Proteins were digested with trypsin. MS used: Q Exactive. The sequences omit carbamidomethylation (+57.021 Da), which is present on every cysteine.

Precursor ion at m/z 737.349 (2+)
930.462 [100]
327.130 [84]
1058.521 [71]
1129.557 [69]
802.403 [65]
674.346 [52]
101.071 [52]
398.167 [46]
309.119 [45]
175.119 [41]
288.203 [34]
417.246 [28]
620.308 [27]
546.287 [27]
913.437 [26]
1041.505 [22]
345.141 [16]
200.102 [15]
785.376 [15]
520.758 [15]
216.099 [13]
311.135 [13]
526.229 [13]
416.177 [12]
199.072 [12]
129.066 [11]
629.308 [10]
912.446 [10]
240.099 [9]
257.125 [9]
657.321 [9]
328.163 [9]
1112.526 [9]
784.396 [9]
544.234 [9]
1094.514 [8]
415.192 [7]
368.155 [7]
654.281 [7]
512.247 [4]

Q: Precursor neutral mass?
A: The m/z less the proton mass (1.00728), all multiplied by 2, is 1472.683 Da.

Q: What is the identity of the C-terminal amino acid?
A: Arginine, R.

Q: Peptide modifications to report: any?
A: Modifications to report: none.

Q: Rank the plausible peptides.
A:
#1 ESQAQQQQEEIR, 0.99

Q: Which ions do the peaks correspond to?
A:
101.07  immonium Q
175.12  y(1)
199.07  b(2)-H2O
200.10  int QA
216.10  int SQ
257.13  int QQ
288.20  y(2)
327.13  b(3)-H2O
328.16  int QAQ
345.14  b(3)
398.17  b(4)-H2O
415.19  int SQAQ
416.18  b(4)
417.25  y(3)
520.76  y(8)-H2O²⁺
526.23  b(5)-H2O
544.23  b(5)
546.29  y(4)
620.31  y(10)-H2O²⁺
629.31  y(10)²⁺
654.28  b(6)-H2O
657.32  y(5)-NH3
674.35  y(5)
784.40  y(6)-H2O
785.38  y(6)-NH3
802.40  y(6)
912.45  y(7)-H2O
913.44  y(7)-NH3
930.46  y(7)
1058.52  y(8)
1112.53  y(9)-NH3
1129.56  y(9)

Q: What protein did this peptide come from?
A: protein-synthesizing GTPase (BN1205_061320, B9PW44), residues 191 to 202.

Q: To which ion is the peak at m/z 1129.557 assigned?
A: The peak at m/z 1129.557 is y(9): the last 9 residues (AQQQQEEIR), charge 1+.

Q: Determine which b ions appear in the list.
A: b3, b4 and b5.